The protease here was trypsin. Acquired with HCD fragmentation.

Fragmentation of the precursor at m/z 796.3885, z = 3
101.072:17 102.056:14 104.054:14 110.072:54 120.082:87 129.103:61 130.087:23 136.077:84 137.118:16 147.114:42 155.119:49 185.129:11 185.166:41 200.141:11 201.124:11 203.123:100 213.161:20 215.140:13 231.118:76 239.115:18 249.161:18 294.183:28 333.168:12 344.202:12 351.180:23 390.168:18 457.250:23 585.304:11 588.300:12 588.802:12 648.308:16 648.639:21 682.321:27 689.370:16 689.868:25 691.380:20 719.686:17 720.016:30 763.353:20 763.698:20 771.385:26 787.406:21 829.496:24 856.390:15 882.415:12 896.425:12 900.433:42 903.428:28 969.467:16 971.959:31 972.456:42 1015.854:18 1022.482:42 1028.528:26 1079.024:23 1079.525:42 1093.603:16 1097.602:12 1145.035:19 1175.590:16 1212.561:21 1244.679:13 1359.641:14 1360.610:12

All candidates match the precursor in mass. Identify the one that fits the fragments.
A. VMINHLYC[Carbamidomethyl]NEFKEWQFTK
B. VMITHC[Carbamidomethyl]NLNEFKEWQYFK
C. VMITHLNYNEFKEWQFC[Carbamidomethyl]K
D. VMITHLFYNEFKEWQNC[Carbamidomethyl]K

VMITHC[Carbamidomethyl]NLNEFKEWQYFK, listed as B. Matched b and y ions per candidate: 5 for A, 19 for B, 7 for C and 7 for D.

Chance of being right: 99%
Marked peaks:
* 101.072 = Q immonium
* 102.056 = E immonium
* 104.054 = M immonium
* 110.072 = H immonium
* 120.082 = F immonium
* 129.103 = y1-H2O
* 130.087 = y1-NH3
* 136.077 = Y immonium
* 147.114 = y1
* 203.123 = a2
* 215.140 = internal-IT
* 231.118 = b2
* 239.115 = internal-TH
* 294.183 = y2
* 344.202 = b3
* 457.250 = y3
* 585.304 = y4
* 588.300 = y8++
* 588.802 = y8++ 13C
* 719.686 = y16+++
* 720.016 = y16+++ 13C
* 771.385 = y5
* 856.390 = b7
* 882.415 = y6-H2O
* 900.433 = y6
* 903.428 = y13++
* 969.467 = b8
* 971.959 = y14++
* 972.456 = y14++ 13C
* 1022.482 = y15++
* 1028.528 = y7
* 1079.024 = y16++
* 1079.525 = y16++ 13C
* 1175.590 = y8
* 1212.561 = b10
* 1359.641 = b11